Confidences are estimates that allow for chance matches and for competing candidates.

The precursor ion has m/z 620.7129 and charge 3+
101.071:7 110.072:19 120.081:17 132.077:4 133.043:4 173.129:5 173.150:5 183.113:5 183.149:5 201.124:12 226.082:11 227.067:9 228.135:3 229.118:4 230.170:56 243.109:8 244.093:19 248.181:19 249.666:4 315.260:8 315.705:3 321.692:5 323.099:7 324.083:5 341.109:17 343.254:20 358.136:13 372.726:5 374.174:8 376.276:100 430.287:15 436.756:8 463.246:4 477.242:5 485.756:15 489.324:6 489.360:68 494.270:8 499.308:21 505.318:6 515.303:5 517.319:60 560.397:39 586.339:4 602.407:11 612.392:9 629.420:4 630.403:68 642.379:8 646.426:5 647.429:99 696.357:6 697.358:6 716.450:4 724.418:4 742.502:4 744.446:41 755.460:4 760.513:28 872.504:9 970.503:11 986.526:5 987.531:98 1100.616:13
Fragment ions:
376.276: y1
489.360: y2
560.397: y3
647.429: y4
760.513: y5
343.254: b1
430.287: b2
517.319: b3
630.403: b4
744.446: b5
872.504: b6
987.531: b7
1100.616: b8
629.420: y4-H2O
315.705: y4-NH3++
742.502: y5-H2O
499.308: b3-H2O
612.392: b4-H2O
970.503: b7-NH3
315.260: a1
489.324: a3
602.407: a4
716.450: a5
173.129: int. SL-CO
183.113: int. SL-H2O
201.124: int. SL
228.135: int. LN
229.118: int. DL
243.109: int. NQ
244.093: int. QD
358.136: int. NQD
101.071: imm(Q)
230.170: cleaved tag
Sequence: [TMT6plex]-LSSLNQDLLSALK[TMT6plex] (high, 99%)
PTMs: a TMT 6/10/11-plex tag on the N-terminus and a TMT 6/10/11-plex tag on K13 | Chemical formula: C77[13C]8H148N18[15N]2O25 | Calculated monoisotopic mass: 1859.1134 Da | Precursor error: +1.9 ppm | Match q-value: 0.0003 | Protein match: Dystrophin (Dmd, P11531) | Protein positions: 622-634 | Measured neutral mass: 1859.117 Da | Residues the ladder does not order: none

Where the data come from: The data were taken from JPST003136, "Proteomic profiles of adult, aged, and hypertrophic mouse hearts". The sample is from Mus musculus. Digestion enzyme: trypsin. Instrument and fragmentation method: Q Exactive, HCD.